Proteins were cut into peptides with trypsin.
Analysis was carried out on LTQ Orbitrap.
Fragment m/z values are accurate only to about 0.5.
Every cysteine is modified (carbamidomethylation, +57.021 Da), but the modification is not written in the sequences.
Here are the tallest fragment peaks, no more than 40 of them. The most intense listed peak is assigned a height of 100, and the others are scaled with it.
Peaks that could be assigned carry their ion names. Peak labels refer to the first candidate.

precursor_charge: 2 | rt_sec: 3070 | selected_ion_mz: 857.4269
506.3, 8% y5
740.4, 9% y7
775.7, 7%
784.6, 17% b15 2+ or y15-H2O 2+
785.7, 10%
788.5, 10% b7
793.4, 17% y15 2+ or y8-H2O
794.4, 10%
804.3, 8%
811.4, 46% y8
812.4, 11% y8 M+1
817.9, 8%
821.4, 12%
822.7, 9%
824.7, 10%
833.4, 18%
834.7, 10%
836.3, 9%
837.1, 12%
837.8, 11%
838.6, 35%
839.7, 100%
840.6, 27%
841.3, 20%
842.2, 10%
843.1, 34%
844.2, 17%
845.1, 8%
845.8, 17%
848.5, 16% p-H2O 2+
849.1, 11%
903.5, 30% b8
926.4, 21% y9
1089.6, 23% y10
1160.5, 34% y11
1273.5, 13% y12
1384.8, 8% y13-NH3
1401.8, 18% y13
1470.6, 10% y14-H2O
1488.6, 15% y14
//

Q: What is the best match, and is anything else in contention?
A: KPSQIAYDASFSNSAK (prob. 0.99)

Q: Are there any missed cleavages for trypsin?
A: No missed sites.

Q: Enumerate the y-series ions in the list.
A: y5, y7, y8, y9, y10, y11, y12, y13 and y14.